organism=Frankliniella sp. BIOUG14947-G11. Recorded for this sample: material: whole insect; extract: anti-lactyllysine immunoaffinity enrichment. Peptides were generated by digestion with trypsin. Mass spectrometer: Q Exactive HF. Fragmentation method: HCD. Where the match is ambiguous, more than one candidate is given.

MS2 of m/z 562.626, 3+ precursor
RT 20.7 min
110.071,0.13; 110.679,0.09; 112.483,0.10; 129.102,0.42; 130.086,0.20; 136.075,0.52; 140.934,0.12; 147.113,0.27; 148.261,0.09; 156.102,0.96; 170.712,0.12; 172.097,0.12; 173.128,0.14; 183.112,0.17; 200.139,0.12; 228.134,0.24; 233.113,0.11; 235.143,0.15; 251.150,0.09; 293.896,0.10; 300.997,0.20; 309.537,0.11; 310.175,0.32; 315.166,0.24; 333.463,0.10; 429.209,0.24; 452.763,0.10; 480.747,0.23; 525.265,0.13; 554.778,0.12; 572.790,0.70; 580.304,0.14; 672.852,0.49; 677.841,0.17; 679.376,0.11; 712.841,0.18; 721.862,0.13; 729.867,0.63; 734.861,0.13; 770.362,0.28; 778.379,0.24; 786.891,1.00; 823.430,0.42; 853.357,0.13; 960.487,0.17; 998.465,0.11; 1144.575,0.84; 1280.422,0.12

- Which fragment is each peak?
  147.113 [y(1)], 310.175 [y(2)], 580.304 [y(5)], 679.376 [y(6)], 823.430 [y(8)], 960.487 [y(9)], 480.747 [y(9)(2+)], 1144.575 [y(11)], 572.790 [y(11)(2+)], 672.852 [y(12)(2+)], 729.867 [y(13)(2+)], 786.891 [y(14)(2+)], 228.134 [b(2)], 129.102 [y(1)-18], 130.086 [y(1)-17], 778.379 [y(14)-17(2+)], 525.265 [b(4)-17], 200.139 [a(2)], 315.166 [int NK[Lactyl]], 429.209 [int NNK[Lactyl]], 110.071 [imm(H)], 136.075 [imm(Y)]

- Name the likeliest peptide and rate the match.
  INNK[Lactyl]PSHGSVNGVYK
Confidence in the match: 90%

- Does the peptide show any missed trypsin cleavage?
  Zero.

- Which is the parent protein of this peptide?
  LOW QUALITY PROTEIN: vitellogenin (LOC113214498, A0A6J1T7S5, Frankliniella occidentalis), residues 153 to 167 (other genes whose proteins hold it: 2).